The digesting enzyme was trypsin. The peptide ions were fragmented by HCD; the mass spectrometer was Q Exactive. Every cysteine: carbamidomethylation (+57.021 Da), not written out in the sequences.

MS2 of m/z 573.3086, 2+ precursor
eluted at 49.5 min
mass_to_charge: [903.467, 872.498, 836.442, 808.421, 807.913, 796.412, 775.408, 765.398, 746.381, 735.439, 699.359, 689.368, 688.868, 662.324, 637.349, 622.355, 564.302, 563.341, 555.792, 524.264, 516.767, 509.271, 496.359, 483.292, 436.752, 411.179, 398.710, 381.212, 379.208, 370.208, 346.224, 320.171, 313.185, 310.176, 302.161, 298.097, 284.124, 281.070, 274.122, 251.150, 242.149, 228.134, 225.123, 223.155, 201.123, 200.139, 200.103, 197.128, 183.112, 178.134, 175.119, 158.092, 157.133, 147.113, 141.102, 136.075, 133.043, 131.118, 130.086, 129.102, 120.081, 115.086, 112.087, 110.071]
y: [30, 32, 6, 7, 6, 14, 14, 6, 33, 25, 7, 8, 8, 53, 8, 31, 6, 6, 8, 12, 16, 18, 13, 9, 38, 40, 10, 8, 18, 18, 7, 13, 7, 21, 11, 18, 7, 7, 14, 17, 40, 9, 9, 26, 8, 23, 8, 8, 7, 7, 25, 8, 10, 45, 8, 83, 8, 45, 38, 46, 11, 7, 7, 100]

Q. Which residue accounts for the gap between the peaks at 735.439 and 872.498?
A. The two peaks differ by 137.059; this matches histidine (H), residue mass 137.059.

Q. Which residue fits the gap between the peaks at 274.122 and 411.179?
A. The step is 137.057; histidine (H) has residue mass 137.059 and matches it.

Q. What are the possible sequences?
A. LCHILGAAYK
Chance of being right: 0.99
Lower-ranked matches: nothing close

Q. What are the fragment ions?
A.
  110.07 imm. H
  129.10 y1-H2O
  130.09 y1-NH3
  133.04 imm. C(cam)
  136.08 imm. Y
  147.11 y1
  200.10 GAA internal
  223.16 HI-CO internal
  242.15 LGA internal
  251.15 HI internal
  274.12 b2
  298.10 CH internal
  310.18 y2
  313.19 LGAA internal
  381.21 y3
  411.18 b3
  436.75 y8^2+
  509.27 y5
  516.77 y9^2+
  524.26 b4
  564.30 parent-H2O^2+
  622.36 y6
  637.35 b5
  735.44 y7
  836.44 b8
  872.50 y8

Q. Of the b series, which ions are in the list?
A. b2, b3, b4, b5 and b8.

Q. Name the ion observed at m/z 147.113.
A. The m/z 147.113 peak is y1, meaning the last residue (K), charge 1+.

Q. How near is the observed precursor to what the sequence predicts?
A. Theoretical m/z = 573.3104, thus error = -3.2 ppm.

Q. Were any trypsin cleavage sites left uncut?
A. No missed cleavages.